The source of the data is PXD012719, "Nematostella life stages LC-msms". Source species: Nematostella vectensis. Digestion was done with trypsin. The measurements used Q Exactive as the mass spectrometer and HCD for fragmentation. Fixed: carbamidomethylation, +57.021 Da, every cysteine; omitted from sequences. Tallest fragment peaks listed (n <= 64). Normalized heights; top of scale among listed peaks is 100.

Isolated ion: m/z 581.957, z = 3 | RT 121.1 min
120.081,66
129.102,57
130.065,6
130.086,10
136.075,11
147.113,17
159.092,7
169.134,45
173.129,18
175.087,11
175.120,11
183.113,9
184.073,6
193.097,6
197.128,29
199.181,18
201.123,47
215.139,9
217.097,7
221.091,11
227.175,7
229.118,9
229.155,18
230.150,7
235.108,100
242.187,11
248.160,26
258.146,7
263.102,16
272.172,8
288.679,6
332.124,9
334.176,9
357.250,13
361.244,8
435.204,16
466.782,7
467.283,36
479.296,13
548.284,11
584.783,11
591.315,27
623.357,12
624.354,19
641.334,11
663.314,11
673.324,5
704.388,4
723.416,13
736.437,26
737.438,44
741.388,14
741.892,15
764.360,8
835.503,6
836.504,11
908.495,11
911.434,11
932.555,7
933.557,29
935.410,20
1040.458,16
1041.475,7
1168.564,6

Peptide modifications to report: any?
Nope.

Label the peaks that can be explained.
- y1, 147.113
- y3, 435.204
- y4, 548.284
- y5, 663.314
- y6, 764.360
- y7, 911.434
- y8, 1040.458
- y9, 1168.564
- y9++, 584.783
- y10++, 641.334
- y12++, 741.388
- b2, 263.102
- b6, 704.388
- y1-H2O, 129.102
- y1-NH3, 130.086
- y2-NH3, 258.146
- b3-H2O, 332.124
- a2, 235.108
- immonium F, 120.081
- y12++ 13C, 741.892

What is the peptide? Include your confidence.
DFSILKEFTDICQK (99%)

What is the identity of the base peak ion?
The annotation at m/z 235.108 is a2, which stands for the first 2 residues (DF), charge 1+, minus CO.

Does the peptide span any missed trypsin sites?
1, on the C-terminal side of K6.